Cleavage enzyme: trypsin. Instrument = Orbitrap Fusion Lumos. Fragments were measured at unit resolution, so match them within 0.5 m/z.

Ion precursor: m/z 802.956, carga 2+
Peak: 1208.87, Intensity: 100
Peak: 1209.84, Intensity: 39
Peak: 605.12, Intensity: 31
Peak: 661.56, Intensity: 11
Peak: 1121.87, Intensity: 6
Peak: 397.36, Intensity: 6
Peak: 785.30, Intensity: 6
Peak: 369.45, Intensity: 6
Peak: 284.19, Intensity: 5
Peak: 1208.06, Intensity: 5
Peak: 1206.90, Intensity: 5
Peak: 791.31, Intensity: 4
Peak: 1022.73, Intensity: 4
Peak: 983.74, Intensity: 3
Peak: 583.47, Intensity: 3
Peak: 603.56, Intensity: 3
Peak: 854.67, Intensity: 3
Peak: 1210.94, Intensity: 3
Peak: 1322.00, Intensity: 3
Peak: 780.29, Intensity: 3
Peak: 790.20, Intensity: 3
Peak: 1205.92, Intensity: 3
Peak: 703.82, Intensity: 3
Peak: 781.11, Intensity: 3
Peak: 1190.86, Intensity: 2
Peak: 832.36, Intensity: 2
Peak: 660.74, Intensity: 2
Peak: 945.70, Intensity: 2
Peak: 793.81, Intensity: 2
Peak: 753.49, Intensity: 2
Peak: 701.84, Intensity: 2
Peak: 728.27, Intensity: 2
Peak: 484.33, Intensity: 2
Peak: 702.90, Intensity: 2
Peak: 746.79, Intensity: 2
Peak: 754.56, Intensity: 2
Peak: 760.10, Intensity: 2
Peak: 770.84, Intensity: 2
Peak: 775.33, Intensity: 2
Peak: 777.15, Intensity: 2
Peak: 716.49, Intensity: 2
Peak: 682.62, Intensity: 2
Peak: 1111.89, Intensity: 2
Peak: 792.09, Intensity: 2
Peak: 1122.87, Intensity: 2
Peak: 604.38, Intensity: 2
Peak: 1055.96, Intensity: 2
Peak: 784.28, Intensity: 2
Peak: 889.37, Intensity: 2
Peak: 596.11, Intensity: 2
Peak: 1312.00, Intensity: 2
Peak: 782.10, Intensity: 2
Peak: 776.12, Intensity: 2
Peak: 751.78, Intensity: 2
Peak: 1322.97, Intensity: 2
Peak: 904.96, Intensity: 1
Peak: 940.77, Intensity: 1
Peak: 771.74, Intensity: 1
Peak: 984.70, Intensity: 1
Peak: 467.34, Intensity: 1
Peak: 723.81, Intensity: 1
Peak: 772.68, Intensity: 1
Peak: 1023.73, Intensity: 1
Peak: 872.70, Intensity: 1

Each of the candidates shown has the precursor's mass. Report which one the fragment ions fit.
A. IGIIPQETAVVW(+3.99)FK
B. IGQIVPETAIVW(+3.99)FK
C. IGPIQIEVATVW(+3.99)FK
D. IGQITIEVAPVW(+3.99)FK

A.

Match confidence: highly likely, 90%
Ion assignments: a4 = 369.45, b4 = 397.36, y4 = 583.47, y10²⁺ = 605.12, y11²⁺ = 661.56, y6 = 753.49, y7 = 854.67, y8 = 983.74, y8 iso1 = 984.70, b10 = 1022.73, b10 iso1 = 1023.73, b11 = 1121.87, b11 iso1 = 1122.87, y10-H2O = 1190.86, y10 = 1208.87, y10 iso1 = 1209.84, y11 = 1322.00, y11 iso1 = 1322.97